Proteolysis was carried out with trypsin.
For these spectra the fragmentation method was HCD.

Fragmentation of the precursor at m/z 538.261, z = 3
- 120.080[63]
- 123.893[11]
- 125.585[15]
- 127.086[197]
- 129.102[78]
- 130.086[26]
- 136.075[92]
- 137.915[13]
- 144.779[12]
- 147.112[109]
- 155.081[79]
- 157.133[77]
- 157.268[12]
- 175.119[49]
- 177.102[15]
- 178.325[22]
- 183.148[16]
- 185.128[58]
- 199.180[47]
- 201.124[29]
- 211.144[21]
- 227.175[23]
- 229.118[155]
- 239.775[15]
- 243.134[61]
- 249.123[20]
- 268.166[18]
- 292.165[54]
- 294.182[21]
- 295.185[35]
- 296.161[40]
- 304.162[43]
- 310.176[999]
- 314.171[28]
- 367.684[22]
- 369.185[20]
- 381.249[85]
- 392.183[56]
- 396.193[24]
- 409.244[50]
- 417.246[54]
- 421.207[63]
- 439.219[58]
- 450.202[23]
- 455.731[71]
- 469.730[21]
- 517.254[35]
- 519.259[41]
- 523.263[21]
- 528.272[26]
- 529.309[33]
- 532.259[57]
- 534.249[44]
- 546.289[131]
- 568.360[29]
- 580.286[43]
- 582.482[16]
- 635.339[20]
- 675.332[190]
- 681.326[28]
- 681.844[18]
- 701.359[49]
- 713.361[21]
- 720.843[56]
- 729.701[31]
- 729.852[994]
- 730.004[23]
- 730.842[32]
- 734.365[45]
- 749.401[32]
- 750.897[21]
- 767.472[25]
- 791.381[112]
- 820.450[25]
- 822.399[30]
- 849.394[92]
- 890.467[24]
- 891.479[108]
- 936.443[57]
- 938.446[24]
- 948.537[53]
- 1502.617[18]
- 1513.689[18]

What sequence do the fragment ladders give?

The uncharged mass of the precursor at m/z 538.261 (3+) is 1611.761 Da.

y ladder, starting at 19.018 for water plus a proton, read from the C-terminus:
y1 175.119: +156.101 = R
y2 304.162: +129.043 = E
y3 417.246: +113.084 = L/I
y4 546.289: +129.043 = E
y5 675.332: +129.043 = E
y6 822.399: +147.067 = F
y? 936.443: +114.044 = maybe N, or G + G
The gap from the last y ion to the whole peptide (MH+) is 676.33, which corresponds to an open gap

Series: b; read from: N-terminus; start: a proton (1.007):
b2 155.081: +154.074 = possibly G + P
b? 523.263: +368.182 = an open gap
b? 580.286: +57.023 = G
b? 734.365: +154.079 = possibly G + P
b? 791.381: +57.016 = G
b? 938.446: +147.065 = F

The complement of y 936.443 lies 97.05 from b 580.286: P
The complement of y 936.443 lies 57.03 from b 734.365: G

That gives {154.074}{368.182}GPGGFEELER; these steps do not settle the rest. L stands for leucine or isoleucine, which have the same mass.

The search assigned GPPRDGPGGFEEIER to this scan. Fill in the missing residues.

154.074 Da is GP, whose residues add up to 154.074.
368.182 Da is PRD, whose residues add up to 368.181.
Whole peptide: calculated 1611.764 Da, measured 1611.761.

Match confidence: confident
Matched peaks:
* 729.852 = y13²⁺
* 127.086 = a2
* 675.332 = y5
* 546.289 = y4
* 791.381 = b9
* 155.081 = b2
* 120.080 = immonium F
* 243.134 = internal EI
* 532.259 = prec-H2O³⁺
* 936.443 = y8
* 720.843 = y13-H2O²⁺
* 417.246 = y3
* 175.119 = y1
* 734.365 = b8
* 534.249 = b11²⁺
* 580.286 = b6
* 304.162 = y2
* 519.259 = y14³⁺
* 517.254 = y9²⁺
* 822.399 = y6
* 681.326 = y12²⁺
* 528.272 = y4-H2O
* 938.446 = b10
* 396.193 = b9²⁺
* 367.684 = b8²⁺
* 469.730 = b10²⁺
* 523.263 = b5
* 369.185 = internal PRD